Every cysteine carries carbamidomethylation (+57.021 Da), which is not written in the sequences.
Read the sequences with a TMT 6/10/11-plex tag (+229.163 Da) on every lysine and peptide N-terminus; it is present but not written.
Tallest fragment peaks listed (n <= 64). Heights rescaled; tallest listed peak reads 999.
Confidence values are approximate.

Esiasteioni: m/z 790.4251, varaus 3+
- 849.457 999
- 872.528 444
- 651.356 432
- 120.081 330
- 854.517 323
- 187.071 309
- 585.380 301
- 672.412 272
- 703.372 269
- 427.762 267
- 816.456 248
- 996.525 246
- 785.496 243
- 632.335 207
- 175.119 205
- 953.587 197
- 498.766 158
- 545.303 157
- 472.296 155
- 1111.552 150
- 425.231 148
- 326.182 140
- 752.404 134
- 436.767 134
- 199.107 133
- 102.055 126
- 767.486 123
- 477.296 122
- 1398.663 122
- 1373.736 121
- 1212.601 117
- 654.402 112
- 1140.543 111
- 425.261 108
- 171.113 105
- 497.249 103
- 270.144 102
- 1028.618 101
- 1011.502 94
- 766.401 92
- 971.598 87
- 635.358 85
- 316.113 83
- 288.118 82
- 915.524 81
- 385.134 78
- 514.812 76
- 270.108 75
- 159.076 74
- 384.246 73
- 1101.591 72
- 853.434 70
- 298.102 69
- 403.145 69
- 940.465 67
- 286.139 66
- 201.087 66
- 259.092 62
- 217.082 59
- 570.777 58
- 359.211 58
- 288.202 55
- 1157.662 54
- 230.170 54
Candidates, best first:
1) EIISLSVGETDFPTPEHIR [very strong]
Modifications: only the fixed ones
Chemical formula: C103[13C]4H170N25[15N]O34
Calculated mass: 2368.2477 Da
Error: +2.4 ppm
Explained intensity: 71%
Backbone bonds with an ion: 17 of 18
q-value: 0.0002
Ions assigned: 102.055: imm E | 120.081: imm F | 159.076: internal-GE-CO | 171.113: internal-PT-CO | 175.119: y1 | 187.071: internal-GE | 199.107: internal-PT | 217.082: internal-TD | 230.170: cleaved tag | 270.108: internal-GET-H2O | 286.139: internal-VGE | 288.118: internal-GET | 288.202: y2 | 326.182: y5++ | 359.211: b1 | 403.145: internal-GETD | 425.231: y7++ | 425.261: y3 | 472.296: b2 | 498.766: y8++ | 585.380: b3 | 651.356: y5 | 654.402: b4-H2O | 672.412: b4 | 752.404: y6 | 767.486: b5-H2O | 785.496: b5 | 849.457: y7 | 854.517: b6-H2O | 872.528: b6 | 953.587: b7-H2O | 971.598: b7 | 996.525: y8 | 1028.618: b8 | 1111.552: y9 | 1157.662: b9 | 1212.601: y10 | 1373.736: b11 | 1398.663: y12
Probably mixed in: LYEMSSAEEGEVLASGLAER/3 at m/z 790.73, with 545.303: y5 | 632.335: y6 | 635.358: b3 | 703.372: y7 | 766.401: b4 | 816.456: y8 | 853.434: b5 | 915.524: y9 | 940.465: b6 | 1011.502: b7 | 1101.591: y11 | 1140.543: b8

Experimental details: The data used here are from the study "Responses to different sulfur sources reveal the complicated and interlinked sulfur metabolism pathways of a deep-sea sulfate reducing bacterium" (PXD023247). The sample was prepared from Oceanidesulfovibrio marinus. Sample details: run type: fraction series; strain: CS1; material: cells. Digested with trypsin. Spectra were recorded on Q Exactive Plus using HCD fragmentation.